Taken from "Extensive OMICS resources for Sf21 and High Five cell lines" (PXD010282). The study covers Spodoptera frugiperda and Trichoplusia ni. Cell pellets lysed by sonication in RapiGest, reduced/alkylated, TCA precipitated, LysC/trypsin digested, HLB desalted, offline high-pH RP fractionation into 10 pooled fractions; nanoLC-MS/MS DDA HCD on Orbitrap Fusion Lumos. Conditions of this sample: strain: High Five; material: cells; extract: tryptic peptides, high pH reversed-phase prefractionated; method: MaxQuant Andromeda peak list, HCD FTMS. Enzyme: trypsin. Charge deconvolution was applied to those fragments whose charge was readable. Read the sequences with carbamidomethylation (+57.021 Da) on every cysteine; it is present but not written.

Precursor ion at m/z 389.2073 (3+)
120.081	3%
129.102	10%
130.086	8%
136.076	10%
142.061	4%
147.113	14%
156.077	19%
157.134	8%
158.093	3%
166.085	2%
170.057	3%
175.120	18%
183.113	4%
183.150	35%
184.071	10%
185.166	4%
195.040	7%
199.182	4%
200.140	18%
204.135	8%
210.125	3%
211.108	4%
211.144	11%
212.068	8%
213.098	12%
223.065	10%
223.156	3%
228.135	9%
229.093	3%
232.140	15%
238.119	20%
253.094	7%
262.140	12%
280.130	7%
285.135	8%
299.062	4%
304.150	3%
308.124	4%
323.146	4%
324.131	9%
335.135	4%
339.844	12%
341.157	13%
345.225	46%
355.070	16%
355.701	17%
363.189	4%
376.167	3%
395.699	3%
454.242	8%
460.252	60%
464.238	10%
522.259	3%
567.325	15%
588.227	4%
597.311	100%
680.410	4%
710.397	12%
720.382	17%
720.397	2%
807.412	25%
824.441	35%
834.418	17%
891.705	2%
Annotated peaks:
| m/z | ion |
|---|---|
| 175.120 | y1+ +R |
| 232.140 | y2+ +G |
| 345.225 | y3+ +I |
| 460.252 | y4+ +D |
| 597.311 | y5+ +H |
| 710.397 | y6+ +L |
| 355.701 | y6++ |
| 824.441 | y7+ +N |
| 229.093 | b2+ +NN |
| 158.093 | y1-NH3+ |
| 807.412 | y7-NH3+ |
| 212.068 | b2-NH3+ |
| 200.140 | internal NI-CO |
| 228.135 | internal NI |
| 253.094 | internal HD |
Sequences that fit:
1. NNINLHDIGR | near certain
Modified residues: none
Formula: C48H80N18O16
Calculated monoisotopic mass: 1164.6000 Da
Error: +0.1 ppm
Intensity explained: 48%
Bonds covered: 8 of 9
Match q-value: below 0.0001
Measured neutral mass: 1164.600 Da
Residues whose order the peaks leave open: none